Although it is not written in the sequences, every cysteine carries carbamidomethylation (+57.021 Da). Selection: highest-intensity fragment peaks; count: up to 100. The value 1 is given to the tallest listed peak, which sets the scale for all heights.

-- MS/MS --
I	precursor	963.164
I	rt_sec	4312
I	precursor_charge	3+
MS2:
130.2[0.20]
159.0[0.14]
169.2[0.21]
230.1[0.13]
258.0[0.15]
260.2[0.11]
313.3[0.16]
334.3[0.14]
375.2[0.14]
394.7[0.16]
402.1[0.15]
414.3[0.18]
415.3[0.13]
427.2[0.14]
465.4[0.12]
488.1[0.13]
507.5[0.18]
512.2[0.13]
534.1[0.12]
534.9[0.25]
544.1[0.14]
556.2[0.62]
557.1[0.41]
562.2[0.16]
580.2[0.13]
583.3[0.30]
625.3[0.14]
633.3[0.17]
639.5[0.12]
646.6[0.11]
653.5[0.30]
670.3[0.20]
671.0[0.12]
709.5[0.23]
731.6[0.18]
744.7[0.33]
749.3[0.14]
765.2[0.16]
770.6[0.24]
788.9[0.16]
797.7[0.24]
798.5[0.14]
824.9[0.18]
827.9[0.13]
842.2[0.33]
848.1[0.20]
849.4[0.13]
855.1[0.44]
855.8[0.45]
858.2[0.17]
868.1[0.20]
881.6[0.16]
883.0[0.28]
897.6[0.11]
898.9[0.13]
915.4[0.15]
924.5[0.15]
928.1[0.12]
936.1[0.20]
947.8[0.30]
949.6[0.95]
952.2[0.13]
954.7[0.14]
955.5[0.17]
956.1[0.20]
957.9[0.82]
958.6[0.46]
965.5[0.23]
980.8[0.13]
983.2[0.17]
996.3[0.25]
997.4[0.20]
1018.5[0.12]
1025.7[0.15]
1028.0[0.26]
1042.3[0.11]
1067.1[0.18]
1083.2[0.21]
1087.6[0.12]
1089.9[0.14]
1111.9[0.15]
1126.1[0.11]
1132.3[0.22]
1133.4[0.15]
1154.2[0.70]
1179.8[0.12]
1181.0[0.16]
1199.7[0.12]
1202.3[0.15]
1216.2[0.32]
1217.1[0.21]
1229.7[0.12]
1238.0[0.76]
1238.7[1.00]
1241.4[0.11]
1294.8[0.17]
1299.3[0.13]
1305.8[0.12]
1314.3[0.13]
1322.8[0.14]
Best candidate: unknown
Measured neutral mass: 2886.470 Da

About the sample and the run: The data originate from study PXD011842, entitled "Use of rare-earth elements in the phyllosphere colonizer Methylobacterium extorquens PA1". Sample: Methylorubrum extorquens PA1. The study examines how rare-earth elements such as La3+ regulate methanol dehydrogenases and other proteins in the phyllosphere bacterium Methylobacterium extorquens PA1. Proteomes of bacteria recovered from Arabidopsis thaliana leaves (in planta) were compared with those of bacteria grown on plates, and La3+-regulated proteins were identified in defined media. Experimental condition: strain: PA1; material: bacterial cells. Cleavage enzyme: trypsin. Instrument = Orbitrap Fusion; fragmentation = HCD. Low-resolution MS/MS; allow 0.5 m/z on fragment masses.